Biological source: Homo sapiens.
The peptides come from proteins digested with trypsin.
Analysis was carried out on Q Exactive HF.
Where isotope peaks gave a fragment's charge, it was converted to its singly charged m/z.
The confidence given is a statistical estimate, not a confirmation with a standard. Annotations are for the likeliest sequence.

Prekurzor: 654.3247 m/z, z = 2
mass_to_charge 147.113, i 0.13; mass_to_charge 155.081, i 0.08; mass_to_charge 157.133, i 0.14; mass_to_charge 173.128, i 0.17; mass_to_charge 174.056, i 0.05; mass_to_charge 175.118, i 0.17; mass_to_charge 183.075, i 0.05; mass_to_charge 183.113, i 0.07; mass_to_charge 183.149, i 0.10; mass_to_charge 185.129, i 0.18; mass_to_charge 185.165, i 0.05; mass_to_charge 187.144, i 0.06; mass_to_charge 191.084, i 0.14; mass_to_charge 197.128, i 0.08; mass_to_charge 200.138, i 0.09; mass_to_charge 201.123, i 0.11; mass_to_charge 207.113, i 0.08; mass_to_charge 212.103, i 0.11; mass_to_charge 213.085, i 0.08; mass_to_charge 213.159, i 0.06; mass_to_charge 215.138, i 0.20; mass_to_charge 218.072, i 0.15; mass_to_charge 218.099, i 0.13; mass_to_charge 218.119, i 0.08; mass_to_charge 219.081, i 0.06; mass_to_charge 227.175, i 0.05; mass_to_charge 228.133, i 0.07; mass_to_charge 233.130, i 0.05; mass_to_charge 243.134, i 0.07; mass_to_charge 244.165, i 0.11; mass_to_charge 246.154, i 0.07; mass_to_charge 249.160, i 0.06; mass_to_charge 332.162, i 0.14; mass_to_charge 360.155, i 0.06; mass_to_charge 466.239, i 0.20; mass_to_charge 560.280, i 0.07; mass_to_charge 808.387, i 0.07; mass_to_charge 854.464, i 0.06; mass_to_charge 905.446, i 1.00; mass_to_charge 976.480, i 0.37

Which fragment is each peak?
* 175.118 = y1 +R
* 466.239 = y4 +SFG
* 808.387 = y7 +NLD
* 905.446 = y8 +P
* 976.480 = y9 +A
* 185.129 = b2 +AL
* 332.162 = b3 +M[Oxidation]
* 157.133 = a2
* 191.084 = int(M[Oxidation]A-CO)
* 200.138 = int(NL-CO)
* 212.103 = int(PN)
* 219.081 = int(M[Oxidation]A)
* 228.133 = int(NL)

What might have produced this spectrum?
ALM[Oxidation]APNLDSFGR (confidence 99%)

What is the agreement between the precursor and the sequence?
Error in ppm: +0.7 (calculated m/z 654.3243).

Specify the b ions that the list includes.
b2 and b3.